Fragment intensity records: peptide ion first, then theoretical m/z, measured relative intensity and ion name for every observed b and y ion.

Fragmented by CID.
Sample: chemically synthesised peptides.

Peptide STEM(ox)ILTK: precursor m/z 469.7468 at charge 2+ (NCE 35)
750.407 1.00 <y6>
248.160 0.40 <y2>
691.333 0.30 <b6>
189.087 0.27 <b2>
621.364 0.23 <y5>
426.231 0.22 <y7 2+>
361.245 0.19 <y3>
792.381 0.17 <b7>
375.707 0.15 <y6 2+>
578.249 0.10 <b5>
147.113 0.09 <y1>
474.329 0.04 <y4>
318.130 0.02 <b3>
851.454 0.01 <y7>

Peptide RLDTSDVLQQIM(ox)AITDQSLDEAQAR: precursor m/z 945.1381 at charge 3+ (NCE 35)
1233.571 1.00 <y11>
800.922 0.64 <b14 2+>
1294.629 0.64 <b23 2+>
689.321 0.56 <y6>
889.437 0.54 <y8>
802.405 0.53 <y7>
1230.600 0.53 <b22 2+>
744.380 0.46 <b13 2+>
900.479 0.43 <b8>
1017.496 0.43 <y9>
1131.057 0.41 <y20 2+>
1073.046 0.39 <b19 2+>
851.446 0.35 <b15 2+>
972.988 0.33 <b17 2+>
1132.523 0.32 <y10>
1016.504 0.29 <b18 2+>
908.959 0.26 <b16 2+>
1195.081 0.23 <b21 2+>
1156.596 0.21 <b10>
445.252 0.20 <y4>
574.294 0.17 <y5>
709.350 0.17 <y13 2+>
1028.537 0.17 <b9>
1330.148 0.16 <b24 2+>
903.439 0.15 <y16 2+>
1269.680 0.15 <b11>
374.215 0.14 <y3>
1417.692 0.13 <y13>
688.326 0.11 <b6>
967.468 0.11 <y17 2+>
1024.010 0.11 <y18 2+>
635.344 0.10 <b11 2+>
673.831 0.10 <y12 2+>
708.861 0.10 <b12 2+>
385.219 0.08 <b3>
573.299 0.08 <b5>
782.867 0.08 <y14 2+>
1225.097 0.08 <y22 2+>
1346.655 0.08 <y12>
1564.727 0.08 <y14>
1600.836 0.08 <b14>
839.409 0.07 <y15 2+>
1487.752 0.07 <b13>
509.252 0.06 <y9 2+>
787.394 0.06 <b7>
1174.574 0.06 <y21 2+>
514.772 0.05 <b9 2+>
617.289 0.05 <y11 2+>
401.706 0.04 <y7 2+>
486.267 0.04 <b4>
1282.611 0.04 <y23 2+>
345.164 0.03 <y6 2+>
566.765 0.03 <y10 2+>
450.743 0.02 <b8 2+>
1416.715 0.02 <b12>
1701.884 0.02 <b15>
1677.811 0.01 <y15>
1816.911 0.01 <b16>

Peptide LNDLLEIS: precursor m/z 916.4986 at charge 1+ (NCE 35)
811.456 1.00 <b7>
698.372 0.41 <b6>
569.329 0.09 <b5>
456.245 0.06 <b4>
343.161 0.03 <b3>

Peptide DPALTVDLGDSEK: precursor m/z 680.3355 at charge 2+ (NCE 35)
963.463 1.00 <y9>
862.415 0.38 <y8>
763.347 0.34 <y7>
284.124 0.27 <b3>
397.208 0.27 <b4>
498.256 0.20 <b5>
535.236 0.19 <y5>
1076.547 0.17 <y10>
648.320 0.13 <y6>
825.435 0.12 <b8>
597.324 0.10 <b6>
478.214 0.08 <y4>
712.351 0.07 <b7>
882.457 0.06 <b9>
363.187 0.04 <y3>
622.822 0.04 <y12 2+>
1147.584 0.04 <y11>
213.087 0.03 <b2>
997.484 0.03 <b10>
1213.558 0.03 <b12>
574.296 0.02 <y11 2+>

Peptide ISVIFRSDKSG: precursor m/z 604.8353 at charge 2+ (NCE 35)
548.293 1.00 <y10 2+>
504.777 0.93 <y9 2+>
796.395 0.86 <y7>
567.319 0.78 <b10 2+>
909.479 0.63 <y8>
918.504 0.47 <b8>
455.243 0.28 <y8 2+>
523.803 0.25 <b9 2+>
1008.547 0.23 <y9>
1046.599 0.22 <b9>
649.326 0.19 <y6>
716.445 0.18 <b6>
560.344 0.17 <b5>
300.192 0.13 <b3>
1095.579 0.11 <y10>
406.193 0.10 <y4>
493.225 0.10 <y5>
291.166 0.09 <y3>
201.123 0.08 <b2>
413.276 0.08 <b4>
803.477 0.07 <b7>
398.701 0.04 <y7 2+>
459.756 0.03 <b8 2+>
325.167 0.02 <y6 2+>
402.242 0.02 <b7 2+>
247.116 0.01 <y5 2+>

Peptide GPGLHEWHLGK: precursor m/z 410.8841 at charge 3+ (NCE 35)
538.785 1.00 <y9 2+>
454.277 0.26 <y4>
320.682 0.11 <y5 2+>
457.717 0.07 <b8 2+>
510.275 0.06 <y8 2+>
155.081 0.05 <b2>
317.218 0.05 <y3>
591.289 0.05 <b6>
542.770 0.04 <b10 2+>
587.312 0.03 <y10 2+>
769.399 0.03 <y6>
204.134 0.02 <y2>
212.103 0.02 <b3>
325.187 0.02 <b4>
385.203 0.02 <y6 2+>
462.246 0.02 <b5>
514.259 0.02 <b9 2+>
640.357 0.02 <y5>
227.642 0.01 <y4 2+>

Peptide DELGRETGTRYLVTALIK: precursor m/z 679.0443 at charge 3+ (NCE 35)
945.010 1.00 <b17 2+>
888.468 0.94 <b16 2+>
831.926 0.93 <b15 2+>
668.403 0.13 <y12 2+>
796.407 0.12 <b14 2+>
700.326 0.09 <b6>
558.276 0.07 <b10 2+>
745.884 0.06 <b13 2+>
260.197 0.04 <y2>
644.434 0.04 <y6>
810.975 0.04 <y14 2+>
896.028 0.04 <y16 2+>
545.366 0.03 <y5>
696.349 0.03 <b12 2+>
732.925 0.03 <y13 2+>
757.518 0.03 <y7>
920.582 0.03 <y8>
571.283 0.01 <b5>
617.880 0.01 <y11 2+>
639.807 0.01 <b11 2+>
839.486 0.01 <y15 2+>
858.395 0.01 <b8>

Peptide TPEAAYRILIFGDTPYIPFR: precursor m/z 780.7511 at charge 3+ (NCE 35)
724.383 1.00 <b13 2+>
792.440 0.79 <y6>
961.507 0.53 <b17 2+>
419.240 0.47 <y3>
666.869 0.37 <b12 2+>
1015.557 0.37 <b9>
638.358 0.32 <b11 2+>
695.388 0.32 <y5>
1065.536 0.32 <y9>
1128.641 0.32 <b10>
508.282 0.26 <b9 2+>
564.824 0.26 <b10 2+>
663.348 0.26 <y11 2+>
1007.051 0.26 <y17 2+>
606.806 0.21 <y10 2+>
893.488 0.21 <y7>
936.014 0.21 <y15 2+>
1008.515 0.21 <y8>
1071.573 0.21 <y18 2+>
1212.605 0.21 <y10>
396.724 0.16 <y6 2+>
719.890 0.16 <y12 2+>
902.473 0.16 <b8>
904.965 0.16 <b16 2+>
971.533 0.16 <y16 2+>
1010.033 0.16 <b18 2+>
451.740 0.11 <b8 2+>
532.324 0.11 <y4>
533.272 0.11 <y9 2+>
789.389 0.11 <b7>
823.433 0.11 <b15 2+>
854.483 0.11 <y14 2+>
1275.710 0.11 <b11>
1325.689 0.11 <y11>
447.248 0.05 <y7 2+>
470.225 0.05 <b5>
504.761 0.05 <y8 2+>
633.288 0.05 <b6>
1083.567 0.05 <b19 2+>